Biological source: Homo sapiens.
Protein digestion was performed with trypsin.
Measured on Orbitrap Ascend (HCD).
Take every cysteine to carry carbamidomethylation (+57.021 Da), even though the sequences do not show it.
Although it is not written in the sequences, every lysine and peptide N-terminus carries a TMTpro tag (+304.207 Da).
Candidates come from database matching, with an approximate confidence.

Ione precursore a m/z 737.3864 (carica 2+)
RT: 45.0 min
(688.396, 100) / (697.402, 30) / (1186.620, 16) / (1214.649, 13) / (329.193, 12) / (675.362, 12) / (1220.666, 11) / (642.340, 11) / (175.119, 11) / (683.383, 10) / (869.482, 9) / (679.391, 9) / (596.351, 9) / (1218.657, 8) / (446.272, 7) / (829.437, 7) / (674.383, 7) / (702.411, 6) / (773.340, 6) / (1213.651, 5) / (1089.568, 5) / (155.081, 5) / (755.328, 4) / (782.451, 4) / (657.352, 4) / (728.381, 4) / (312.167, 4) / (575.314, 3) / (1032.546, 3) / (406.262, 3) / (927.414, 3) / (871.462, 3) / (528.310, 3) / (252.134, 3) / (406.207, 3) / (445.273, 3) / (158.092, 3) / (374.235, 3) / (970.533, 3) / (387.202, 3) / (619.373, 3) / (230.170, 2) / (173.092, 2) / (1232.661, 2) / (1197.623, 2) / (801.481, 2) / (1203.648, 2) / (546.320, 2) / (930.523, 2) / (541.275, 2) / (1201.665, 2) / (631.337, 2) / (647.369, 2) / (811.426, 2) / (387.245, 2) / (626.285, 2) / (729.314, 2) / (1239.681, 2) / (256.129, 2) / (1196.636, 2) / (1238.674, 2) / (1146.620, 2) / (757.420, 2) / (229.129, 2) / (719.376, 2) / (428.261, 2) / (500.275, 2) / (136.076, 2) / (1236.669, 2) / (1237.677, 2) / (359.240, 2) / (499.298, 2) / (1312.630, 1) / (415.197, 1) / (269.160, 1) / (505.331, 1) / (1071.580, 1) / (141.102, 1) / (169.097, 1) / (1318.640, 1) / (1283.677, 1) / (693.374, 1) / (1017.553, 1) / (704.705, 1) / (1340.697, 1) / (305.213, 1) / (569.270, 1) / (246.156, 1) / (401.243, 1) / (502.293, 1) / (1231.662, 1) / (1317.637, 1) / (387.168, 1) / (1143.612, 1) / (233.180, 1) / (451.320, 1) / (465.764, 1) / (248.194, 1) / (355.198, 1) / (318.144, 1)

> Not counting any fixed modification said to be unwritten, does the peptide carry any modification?
Yes, as follows: phosphorylation on T4.

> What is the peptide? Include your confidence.
1. TVNT[Phospho]VESLAR (firm)

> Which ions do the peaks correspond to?
  175.119 y1 +R
  246.156 y2 +A
  359.240 y3 +L
  446.272 y4 +S
  575.314 y5 +E
  674.383 y6 +V
  406.262 b1 +T
  505.331 b2 +V
  619.373 b3 +N
  158.092 y1-17
  229.129 y2-17
  428.261 y4-18
  657.352 y6-17
  757.420 y7-98
  871.462 y8-98
  970.533 y9-98
  702.411 b4-98
  801.481 b5-98
  930.523 b6-98
  1017.553 b7-98
  1201.665 b9-98
  688.396 prec-98^2+
  728.381 prec-18^2+
  305.213 cleaved tag